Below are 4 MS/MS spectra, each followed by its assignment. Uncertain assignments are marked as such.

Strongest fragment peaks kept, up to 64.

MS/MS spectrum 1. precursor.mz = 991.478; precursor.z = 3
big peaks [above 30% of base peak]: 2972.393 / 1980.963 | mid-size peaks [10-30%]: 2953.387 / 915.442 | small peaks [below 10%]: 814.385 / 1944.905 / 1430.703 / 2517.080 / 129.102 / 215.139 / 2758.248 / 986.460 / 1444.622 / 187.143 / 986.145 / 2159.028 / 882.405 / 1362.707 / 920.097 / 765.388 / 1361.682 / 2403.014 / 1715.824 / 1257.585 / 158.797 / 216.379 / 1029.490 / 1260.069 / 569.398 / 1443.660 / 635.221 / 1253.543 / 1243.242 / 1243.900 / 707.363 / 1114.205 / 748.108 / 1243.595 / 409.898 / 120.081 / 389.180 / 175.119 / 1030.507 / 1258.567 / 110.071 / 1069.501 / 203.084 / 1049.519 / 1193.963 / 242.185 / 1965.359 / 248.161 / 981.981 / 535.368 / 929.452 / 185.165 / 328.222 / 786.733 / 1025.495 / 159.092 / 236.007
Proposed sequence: TILKLC(+57.02)DFGSASHVADNDITPY(+79.97)LVSR
Probability correct: 80%
Other candidates: TILKLC(+57.02)DFGSASHVADNDITPYLVS(+79.97)R - 10%
Protein: Serine/threonine-protein kinase PRP4 homolog (PRP4K, Q13523)
Position in protein: 828-853
Neutral mass: 2971.412 Da
Peak annotations (top candidate):
110.071,immonium H
120.081,immonium F
175.119,y1+
187.143,a2+
215.139,b2+
328.222,b3+
569.398,b5+
765.388,b14++
814.385,y6+
882.405,y23+++
915.442,y7+
920.097,y24+++
1029.490,b19++
1257.585,y10+
1430.703,b13+
1443.660,y12+
1715.824,b16+
1944.905,b18+
2159.028,b20+
2517.080,y22+
2758.248,y24+
2972.393,p+

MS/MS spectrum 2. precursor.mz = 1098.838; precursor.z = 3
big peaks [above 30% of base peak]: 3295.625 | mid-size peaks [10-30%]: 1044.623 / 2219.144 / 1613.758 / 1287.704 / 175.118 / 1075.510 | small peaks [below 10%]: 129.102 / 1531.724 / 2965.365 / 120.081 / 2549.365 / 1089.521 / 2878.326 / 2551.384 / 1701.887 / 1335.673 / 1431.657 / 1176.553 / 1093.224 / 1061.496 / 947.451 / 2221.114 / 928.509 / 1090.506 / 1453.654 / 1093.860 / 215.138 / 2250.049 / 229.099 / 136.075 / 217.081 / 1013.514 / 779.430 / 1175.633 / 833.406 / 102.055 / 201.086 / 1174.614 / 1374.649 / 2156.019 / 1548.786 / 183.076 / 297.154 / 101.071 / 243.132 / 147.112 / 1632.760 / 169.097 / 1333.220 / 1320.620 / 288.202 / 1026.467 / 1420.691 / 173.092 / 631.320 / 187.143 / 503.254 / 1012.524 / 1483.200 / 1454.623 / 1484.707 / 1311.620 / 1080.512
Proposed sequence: EAESC(+57.02)DC(+57.02)LQ(-17.03)GFQLTHSLGGGTGSGMGTLLISK
Probability correct: 25%
Other candidates: EAESC(+57.02)DC(+57.02)LQ(-17.03)GFQLTHSLGGGTGSGMGTLLLSK - 10%
Neutral mass: 3293.492 Da
Peak annotations (top candidate):
101.071,immonium Q
102.055,a1+
120.081,immonium F
129.102,y1-H2O+
147.112,y1+
173.092,a2+
183.076,b2-H2O+
201.086,b2+
631.320,y14-NH3++
1335.673,y15+
1483.200,y29++
2219.144,y23+
2878.326,y28+
2965.365,y29+

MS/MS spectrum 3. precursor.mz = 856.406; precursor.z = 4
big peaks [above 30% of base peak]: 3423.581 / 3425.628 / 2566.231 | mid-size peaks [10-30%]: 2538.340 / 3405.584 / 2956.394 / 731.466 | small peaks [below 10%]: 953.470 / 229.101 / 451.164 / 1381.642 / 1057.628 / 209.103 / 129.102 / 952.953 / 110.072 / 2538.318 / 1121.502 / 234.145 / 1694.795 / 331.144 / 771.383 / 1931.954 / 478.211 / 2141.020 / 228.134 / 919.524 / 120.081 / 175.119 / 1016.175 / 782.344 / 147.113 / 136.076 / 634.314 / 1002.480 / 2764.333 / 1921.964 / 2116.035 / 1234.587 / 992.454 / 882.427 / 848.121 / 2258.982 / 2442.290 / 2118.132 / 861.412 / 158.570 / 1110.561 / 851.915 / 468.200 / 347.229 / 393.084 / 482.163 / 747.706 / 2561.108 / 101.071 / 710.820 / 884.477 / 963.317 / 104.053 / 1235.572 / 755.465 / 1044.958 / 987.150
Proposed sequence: unassigned
Neutral mass: 3421.595 Da

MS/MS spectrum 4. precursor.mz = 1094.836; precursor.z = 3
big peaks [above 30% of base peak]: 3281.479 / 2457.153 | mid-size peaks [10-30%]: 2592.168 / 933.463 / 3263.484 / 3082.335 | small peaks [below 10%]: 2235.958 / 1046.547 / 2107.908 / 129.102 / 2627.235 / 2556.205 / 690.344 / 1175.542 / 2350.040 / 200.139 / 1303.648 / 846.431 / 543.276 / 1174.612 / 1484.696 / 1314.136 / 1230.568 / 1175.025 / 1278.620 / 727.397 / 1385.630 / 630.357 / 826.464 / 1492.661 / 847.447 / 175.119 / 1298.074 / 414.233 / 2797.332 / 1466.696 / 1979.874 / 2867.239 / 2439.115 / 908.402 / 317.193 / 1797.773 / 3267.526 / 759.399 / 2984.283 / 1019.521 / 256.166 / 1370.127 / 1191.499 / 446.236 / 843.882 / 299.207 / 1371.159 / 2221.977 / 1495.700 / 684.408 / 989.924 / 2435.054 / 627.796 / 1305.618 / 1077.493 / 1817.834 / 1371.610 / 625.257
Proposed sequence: AKVDEFPLC(+57.02)GHMVSDEYEQLSSEALEAAR selected as M+1
Probability correct: 90%
Modified residues: carbamidomethylation on C9
Theoretical neutral mass: 3280.5016 Da
Intensity explained: 36%
Protein: Large ribosomal subunit protein uL16 (RPL10, P27635)
Position in protein: 41-69
Neutral mass: 3281.486 Da (M+1 peak)
Peak annotations:
175.119,y1+
200.139,b2+
299.207,b3+
317.193,y3+
414.233,b4+
446.236,y4+
543.276,b5+
627.796,b11++
630.357,y6+
690.344,b6+
759.399,y7+
843.882,b15++
846.431,y8+
908.402,b16++
933.463,y9+
989.924,b17++
1046.547,y10+
1174.612,y11+
1175.025,b20++
1303.648,y12+
1370.127,y24++
1385.630,b12+
1466.696,y13+
1484.696,b13+
1797.773,b16-H2O+
2107.908,b18+
2221.977,y20+
2235.958,b19+
2592.168,y23+
3082.335,y27+

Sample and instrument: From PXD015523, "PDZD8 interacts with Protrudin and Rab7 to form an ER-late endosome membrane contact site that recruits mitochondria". Material from Homo sapiens was analysed. The study identifies interaction partners of the ER protein PDZD8 and of Protrudin (ZFYVE27) to characterise an ER–late endosome membrane contact site. Endogenous proteins were immunoprecipitated from crosslinked HCT116 cells with anti-PDZD8 or anti-Protrudin antibodies, or without antibody as control, in three biological replicates each, and analysed by label-free mass spectrometry. Protein digestion was performed with trypsin. Acquired on Q Exactive Plus. The peak lists were processed by MaxQuant, which moves fragments of known charge to their 1+ m/z.